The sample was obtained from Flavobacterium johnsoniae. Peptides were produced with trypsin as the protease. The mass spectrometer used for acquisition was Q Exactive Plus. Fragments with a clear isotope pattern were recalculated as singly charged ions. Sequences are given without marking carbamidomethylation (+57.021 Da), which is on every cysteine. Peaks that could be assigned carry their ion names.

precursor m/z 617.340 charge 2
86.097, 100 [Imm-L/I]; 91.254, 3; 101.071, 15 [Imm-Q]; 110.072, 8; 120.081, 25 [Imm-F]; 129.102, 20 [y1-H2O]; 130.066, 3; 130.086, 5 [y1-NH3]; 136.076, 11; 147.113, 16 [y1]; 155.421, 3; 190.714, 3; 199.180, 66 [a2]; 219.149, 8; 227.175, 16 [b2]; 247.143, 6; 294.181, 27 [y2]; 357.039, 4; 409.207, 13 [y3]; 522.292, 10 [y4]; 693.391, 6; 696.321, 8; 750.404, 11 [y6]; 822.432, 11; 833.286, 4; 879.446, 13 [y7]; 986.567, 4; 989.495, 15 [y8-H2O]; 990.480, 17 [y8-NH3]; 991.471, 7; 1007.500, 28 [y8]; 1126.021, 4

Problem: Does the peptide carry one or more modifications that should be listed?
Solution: No reportable modification.

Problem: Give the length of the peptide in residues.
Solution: The peptide has 10 residues.

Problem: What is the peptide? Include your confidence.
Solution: LLQEDLLDFK [99%]

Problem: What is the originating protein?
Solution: Lipoprotein (SAMN05444388_106112, A0A1M5PZC4), residues 206 to 215.

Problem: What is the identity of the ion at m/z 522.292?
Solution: The peak at m/z 522.292 comes from y4, that is, the last 4 residues (LDFK), charge 1+.